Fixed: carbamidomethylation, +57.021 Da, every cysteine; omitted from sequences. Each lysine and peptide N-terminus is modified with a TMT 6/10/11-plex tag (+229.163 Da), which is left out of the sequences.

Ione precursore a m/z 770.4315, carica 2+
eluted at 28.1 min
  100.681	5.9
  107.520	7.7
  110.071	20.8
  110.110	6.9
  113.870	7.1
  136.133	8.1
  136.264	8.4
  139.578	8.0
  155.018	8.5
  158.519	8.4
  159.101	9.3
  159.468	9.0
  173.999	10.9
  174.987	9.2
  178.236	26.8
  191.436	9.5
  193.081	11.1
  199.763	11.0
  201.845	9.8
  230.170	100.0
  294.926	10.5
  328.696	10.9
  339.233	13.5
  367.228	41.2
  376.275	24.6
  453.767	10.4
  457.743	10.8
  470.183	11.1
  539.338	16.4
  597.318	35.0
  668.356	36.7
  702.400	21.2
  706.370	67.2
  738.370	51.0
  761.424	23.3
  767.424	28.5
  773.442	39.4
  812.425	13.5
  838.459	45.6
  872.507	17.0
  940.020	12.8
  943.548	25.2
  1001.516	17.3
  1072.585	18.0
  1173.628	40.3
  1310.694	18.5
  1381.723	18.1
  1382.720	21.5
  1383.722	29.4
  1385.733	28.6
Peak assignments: {"376.275": "y1", "539.338": "y2", "702.400": "y3", "773.442": "y4", "872.507": "y5", "943.548": "y6", "1072.585": "y7", "1173.628": "y8", "367.228": "b1", "597.318": "b3", "668.356": "b4", "767.424": "b5", "838.459": "b6", "1001.516": "b7", "339.233": "a1", "761.424": "p-H2O²⁺", "110.071": "imm H", "230.170": "intact tag"}
Ranking:
1. HTEAVAYYK (99%)
Modifications: only the fixed ones | Matched intensity: 54% | Bonds covered: 8 of 8 | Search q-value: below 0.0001 | Observed mass: 1538.848 Da | Order not fixed by the main ion series: none

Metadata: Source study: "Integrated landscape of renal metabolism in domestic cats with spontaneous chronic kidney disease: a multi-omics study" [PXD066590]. The sample comes from Felis catus. Conditions of this sample: material: kidney cortex. The protease used was trypsin. Note that the instrument was Orbitrap Fusion Lumos.